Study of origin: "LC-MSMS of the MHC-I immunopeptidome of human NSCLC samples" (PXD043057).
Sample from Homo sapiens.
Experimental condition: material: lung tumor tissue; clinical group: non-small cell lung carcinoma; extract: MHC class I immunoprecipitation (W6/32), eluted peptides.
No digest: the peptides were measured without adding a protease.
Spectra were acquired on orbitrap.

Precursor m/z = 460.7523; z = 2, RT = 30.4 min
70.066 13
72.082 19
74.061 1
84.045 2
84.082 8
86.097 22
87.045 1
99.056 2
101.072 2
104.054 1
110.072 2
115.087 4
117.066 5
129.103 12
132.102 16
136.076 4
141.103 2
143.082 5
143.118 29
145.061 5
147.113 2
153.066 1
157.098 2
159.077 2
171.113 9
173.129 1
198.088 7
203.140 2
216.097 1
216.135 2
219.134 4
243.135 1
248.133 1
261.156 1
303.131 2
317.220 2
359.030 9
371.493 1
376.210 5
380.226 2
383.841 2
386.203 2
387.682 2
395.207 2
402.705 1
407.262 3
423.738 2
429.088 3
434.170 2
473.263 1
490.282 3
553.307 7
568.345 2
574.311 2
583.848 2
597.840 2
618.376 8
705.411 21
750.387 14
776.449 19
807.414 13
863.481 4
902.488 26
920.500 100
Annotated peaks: y1 +L = 132.102, y2 +A = 203.140, y4 +RM = 490.282, y5 +K = 618.376, y6 +S = 705.411, y7 +A = 776.449, y8 +S = 863.481, b2 +GS = 145.061, b3 +A = 216.097, b4 +S = 303.131, b8^2+ = 395.207, b3-H2O = 198.088, b8-H2O^2+ = 386.203, a2 = 117.066, parent = 920.500, immonium K-NH3 = 84.082, immonium L/I = 86.097, immonium M = 104.054
Suggested sequence: GSASKRMAL (confidence 99%)
Molecular formula: C37H69N13O12S
Theoretical neutral mass: 919.4909 Da
Matched intensity: 50%
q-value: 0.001
Protein: Triokinase/FMN cyclase (TKFC, Q3LXA3)
Location: 368-376
Precursor neutral mass: 919.490 Da
Order not shown by the fragments: R6-M7